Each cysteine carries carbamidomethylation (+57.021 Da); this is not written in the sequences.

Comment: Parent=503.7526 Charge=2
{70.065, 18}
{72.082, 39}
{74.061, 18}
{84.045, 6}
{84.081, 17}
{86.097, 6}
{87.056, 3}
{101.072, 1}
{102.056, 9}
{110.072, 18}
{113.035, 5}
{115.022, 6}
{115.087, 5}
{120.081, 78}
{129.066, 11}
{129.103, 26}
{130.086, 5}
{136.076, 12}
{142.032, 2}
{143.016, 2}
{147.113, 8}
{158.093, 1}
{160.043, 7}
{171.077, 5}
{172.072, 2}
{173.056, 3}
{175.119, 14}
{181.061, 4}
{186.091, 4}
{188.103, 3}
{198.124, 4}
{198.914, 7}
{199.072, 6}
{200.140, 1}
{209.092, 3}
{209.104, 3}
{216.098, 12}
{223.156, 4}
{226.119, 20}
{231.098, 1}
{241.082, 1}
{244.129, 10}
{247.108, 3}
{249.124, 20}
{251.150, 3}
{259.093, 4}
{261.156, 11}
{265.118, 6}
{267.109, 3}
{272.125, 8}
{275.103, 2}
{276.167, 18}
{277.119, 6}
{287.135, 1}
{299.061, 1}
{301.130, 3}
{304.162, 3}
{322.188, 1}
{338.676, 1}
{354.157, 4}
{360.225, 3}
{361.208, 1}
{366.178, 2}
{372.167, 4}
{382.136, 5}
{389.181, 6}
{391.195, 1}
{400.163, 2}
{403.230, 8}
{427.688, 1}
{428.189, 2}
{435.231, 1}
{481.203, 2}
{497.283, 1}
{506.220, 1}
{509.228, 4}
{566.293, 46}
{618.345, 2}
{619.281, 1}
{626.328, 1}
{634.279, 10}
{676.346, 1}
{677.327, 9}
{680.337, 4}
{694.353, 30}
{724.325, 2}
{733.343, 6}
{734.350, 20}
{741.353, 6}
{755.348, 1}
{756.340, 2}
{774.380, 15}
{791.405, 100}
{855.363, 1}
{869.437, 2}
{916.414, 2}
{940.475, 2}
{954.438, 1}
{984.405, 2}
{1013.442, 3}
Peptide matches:
#1 TNPQYVER	99%
Mods: none; Monoisotopic mass: 1005.4880 Da; Precursor error: +2.7 ppm; Backbone bonds with an ion: 6 of 7; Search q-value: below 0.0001; Order not shown by the fragments: T1-N2
Interpreted peaks: 175.12 y1; 304.16 y2; 403.23 y3; 566.29 y4; 694.35 y5; 791.41 y6; 216.10 b2; 158.09 y1-NH3; 287.14 y2-NH3; 676.35 y5-H2O; 677.33 y5-NH3; 338.68 y5-H2O 2+; 774.38 y6-NH3; 199.07 b2-NH3; 74.06 a1; 188.10 a2; 198.12 internal-PQ-CO; 226.12 internal-PQ; 389.18 internal-PQY; 70.07 immonium P; 72.08 immonium V; 84.05 immonium E-H2O; 87.06 immonium N; 101.07 immonium Q; 102.06 immonium E; 136.08 immonium Y
Likely also present: DGVVQDDTR (2+, m/z 502.74): 173.06 b2; 272.13 b3; 276.17 y2; 391.20 y3; 506.22 y4; 634.28 y5; 733.34 y6

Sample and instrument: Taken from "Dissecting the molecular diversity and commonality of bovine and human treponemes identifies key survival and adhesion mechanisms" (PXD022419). The sample: organism: Treponema phagedenis; material: cell pellet. Proteins were digested with trypsin. Spectra from Q Exactive.